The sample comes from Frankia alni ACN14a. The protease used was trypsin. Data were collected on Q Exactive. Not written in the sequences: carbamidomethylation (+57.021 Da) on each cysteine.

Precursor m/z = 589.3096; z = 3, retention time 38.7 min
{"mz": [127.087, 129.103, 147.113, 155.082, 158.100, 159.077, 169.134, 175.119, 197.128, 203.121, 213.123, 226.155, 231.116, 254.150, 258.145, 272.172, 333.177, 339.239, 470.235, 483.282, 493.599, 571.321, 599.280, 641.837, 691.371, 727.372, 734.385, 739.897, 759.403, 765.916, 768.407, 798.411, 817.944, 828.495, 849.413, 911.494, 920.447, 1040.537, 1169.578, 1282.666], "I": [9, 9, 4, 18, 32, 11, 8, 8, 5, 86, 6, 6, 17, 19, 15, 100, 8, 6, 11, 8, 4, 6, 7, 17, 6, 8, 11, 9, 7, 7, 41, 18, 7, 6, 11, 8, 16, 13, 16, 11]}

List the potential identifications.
{"MVGPVLEEIAKEHGEK": "99%"}

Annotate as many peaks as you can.
147.113 [y1], 333.177 [y3], 470.235 [y4], 599.280 [y5], 727.372 [y6], 798.411 [y7], 911.494 [y8], 1040.537 [y9], 1169.578 [y10], 1282.666 [y11], 641.837 [y11++], 691.371 [y12++], 739.897 [y13++], 493.599 [y13+++], 768.407 [y14++], 817.944 [y15++], 231.116 [b2], 129.103 [y1-H2O], 258.145 [y2-H2O], 759.403 [y14-H2O++], 203.121 [a2], 127.087 [int. GP-CO], 155.082 [int. GP], 169.134 [int. PV-CO], 197.128 [int. PV], 254.150 [int. VGP]